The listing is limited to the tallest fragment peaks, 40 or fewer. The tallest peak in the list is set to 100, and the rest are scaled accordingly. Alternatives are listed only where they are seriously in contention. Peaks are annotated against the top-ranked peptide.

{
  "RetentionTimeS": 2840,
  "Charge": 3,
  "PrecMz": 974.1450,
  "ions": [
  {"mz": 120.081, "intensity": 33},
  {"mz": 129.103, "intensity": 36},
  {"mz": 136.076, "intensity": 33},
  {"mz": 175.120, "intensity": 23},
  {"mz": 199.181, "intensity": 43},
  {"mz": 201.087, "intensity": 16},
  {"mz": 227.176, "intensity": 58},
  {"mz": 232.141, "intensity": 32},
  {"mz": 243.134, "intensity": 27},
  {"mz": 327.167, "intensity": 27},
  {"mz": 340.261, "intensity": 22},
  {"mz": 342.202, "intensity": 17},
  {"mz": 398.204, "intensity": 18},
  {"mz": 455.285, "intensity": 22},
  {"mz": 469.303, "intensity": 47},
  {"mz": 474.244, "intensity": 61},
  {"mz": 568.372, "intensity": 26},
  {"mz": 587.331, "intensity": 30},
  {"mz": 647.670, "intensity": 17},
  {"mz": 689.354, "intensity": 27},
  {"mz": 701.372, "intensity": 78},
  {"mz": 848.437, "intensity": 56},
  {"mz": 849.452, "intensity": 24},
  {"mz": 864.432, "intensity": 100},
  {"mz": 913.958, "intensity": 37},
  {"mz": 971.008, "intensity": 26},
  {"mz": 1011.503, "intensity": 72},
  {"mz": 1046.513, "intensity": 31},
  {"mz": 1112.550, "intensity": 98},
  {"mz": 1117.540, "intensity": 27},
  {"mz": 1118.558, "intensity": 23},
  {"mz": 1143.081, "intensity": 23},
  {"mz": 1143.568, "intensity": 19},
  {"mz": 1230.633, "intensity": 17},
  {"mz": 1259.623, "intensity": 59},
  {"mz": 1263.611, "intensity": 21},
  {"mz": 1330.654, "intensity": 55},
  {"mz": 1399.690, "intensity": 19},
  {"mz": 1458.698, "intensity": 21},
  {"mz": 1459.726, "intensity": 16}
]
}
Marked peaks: 175.120 -> y1; 232.141 -> y2; 474.244 -> y4; 587.331 -> y5; 701.372 -> y6; 864.432 -> y7; 1011.503 -> y8; 1112.550 -> y9; 1259.623 -> y10; 1330.654 -> y11; 227.176 -> b2; 340.261 -> b3; 469.303 -> b4; 568.372 -> b5; 1263.611 -> b11; 199.181 -> a2; 243.134 -> internal IE; 327.167 -> internal PTQ; 342.202 -> internal IEV; 398.204 -> internal PTQA; 455.285 -> internal IIEV; 120.081 -> imm F; 136.076 -> imm Y
Call: LIIEVDEYSSNPTQAFTFYNINQGR picked at isotope +1 [fairly confident]
Elemental formula: C131H195N33O43
Calculated monoisotopic mass: 2918.4087 Da
Intensity explained: 70%
Backbone bonds with an ion: 15 of 24
From protein: Metallophosphoesterase domain-containing protein 1 (MPPED1, O15442)
Organism: Homo sapiens
Order not shown by the fragments: D6-N11, P12-Q14, N22-Q23

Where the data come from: Sample from Homo sapiens. Proteins were cut into peptides with trypsin. Ion dissociation was performed by HCD.